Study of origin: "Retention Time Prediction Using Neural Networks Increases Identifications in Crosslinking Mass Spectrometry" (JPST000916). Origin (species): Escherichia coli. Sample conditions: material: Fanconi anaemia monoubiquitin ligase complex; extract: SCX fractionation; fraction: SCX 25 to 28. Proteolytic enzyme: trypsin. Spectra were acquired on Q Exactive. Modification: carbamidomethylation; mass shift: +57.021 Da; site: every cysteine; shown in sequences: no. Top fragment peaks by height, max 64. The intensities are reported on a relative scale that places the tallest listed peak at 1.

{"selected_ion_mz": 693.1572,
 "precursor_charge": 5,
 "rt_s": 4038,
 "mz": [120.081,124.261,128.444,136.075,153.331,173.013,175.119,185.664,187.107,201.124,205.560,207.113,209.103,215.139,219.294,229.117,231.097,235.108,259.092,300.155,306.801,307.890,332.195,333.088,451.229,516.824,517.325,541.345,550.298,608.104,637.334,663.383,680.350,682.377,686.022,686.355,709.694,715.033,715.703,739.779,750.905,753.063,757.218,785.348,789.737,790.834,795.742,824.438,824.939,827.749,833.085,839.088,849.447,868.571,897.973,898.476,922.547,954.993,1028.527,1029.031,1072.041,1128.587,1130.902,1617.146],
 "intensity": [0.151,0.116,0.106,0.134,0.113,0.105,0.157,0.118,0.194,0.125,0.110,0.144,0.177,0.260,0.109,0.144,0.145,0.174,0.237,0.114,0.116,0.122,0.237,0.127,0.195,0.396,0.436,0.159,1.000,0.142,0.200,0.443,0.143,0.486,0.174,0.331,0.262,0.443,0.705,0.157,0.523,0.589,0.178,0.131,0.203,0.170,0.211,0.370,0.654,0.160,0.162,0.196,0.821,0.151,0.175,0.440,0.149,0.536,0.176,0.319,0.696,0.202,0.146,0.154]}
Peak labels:
175.119	y1
541.345	y5
516.824	y9^2
682.377	y12^2
750.905	y13^2
824.438	y14^2
897.973	y15^2
954.993	y16^2
1028.527	y17^2
686.022	y17^3
1072.041	y18^2
715.033	y18^3
1128.587	y19^2
795.742	y20^3
209.103	b2
451.229	b4
550.298	b5
663.383	b6
332.195	b6^2
849.447	b8
201.124	IS internal
207.113	SF-CO internal
229.117	EV internal
231.097	EE-CO internal
235.108	SF internal
259.092	EE internal
300.155	LAD internal
120.081	immonium F
517.325	y9^2 iso1
686.355	y17^3 iso1
824.939	y14^2 iso1
1029.031	y17^2 iso1
Peptide: HAIEVLADVEEISFNFFHSEDVVRHPVVAR
Match probability: 0.99
Modified residues: none
Chemical formula: C157H237N43O46
Calculated monoisotopic mass: 3460.7528 Da
Error: -0.9 ppm
Share of listed intensity explained: 63%
Cleavages seen: 17 of 29
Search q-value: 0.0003
From protein: PhoH-like protein (ybeZ, P0A9K5)
Location: 286-315
Species: Escherichia coli
Measured neutral mass: 3460.750 Da
Residues whose order the peaks leave open: H1-A2, I3-E4, A7-D8, V9-E10, S19-D21, V22-H25, P26-A29